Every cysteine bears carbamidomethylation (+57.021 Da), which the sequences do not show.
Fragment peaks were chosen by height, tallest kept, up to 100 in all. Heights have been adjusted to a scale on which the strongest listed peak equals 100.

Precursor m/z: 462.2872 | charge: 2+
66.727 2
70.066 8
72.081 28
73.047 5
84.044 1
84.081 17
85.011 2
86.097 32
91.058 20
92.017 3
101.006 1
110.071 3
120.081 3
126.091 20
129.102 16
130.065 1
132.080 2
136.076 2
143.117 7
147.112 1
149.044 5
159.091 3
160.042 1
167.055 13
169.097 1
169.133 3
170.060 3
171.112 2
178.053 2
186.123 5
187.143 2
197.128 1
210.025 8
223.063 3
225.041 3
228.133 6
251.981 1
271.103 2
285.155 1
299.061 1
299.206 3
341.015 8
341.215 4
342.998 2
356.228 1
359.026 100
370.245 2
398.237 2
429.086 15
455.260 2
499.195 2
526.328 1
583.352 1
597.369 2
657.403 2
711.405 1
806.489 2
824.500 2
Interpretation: unidentified

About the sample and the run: Sample: Homo sapiens. Sample details: material: eccrine sweat; clinical group: healthy. Proteins were proteolysed with trypsin. The mass spectrometer was Q Exactive Plus. Note that fragments of known charge are reported as if singly charged.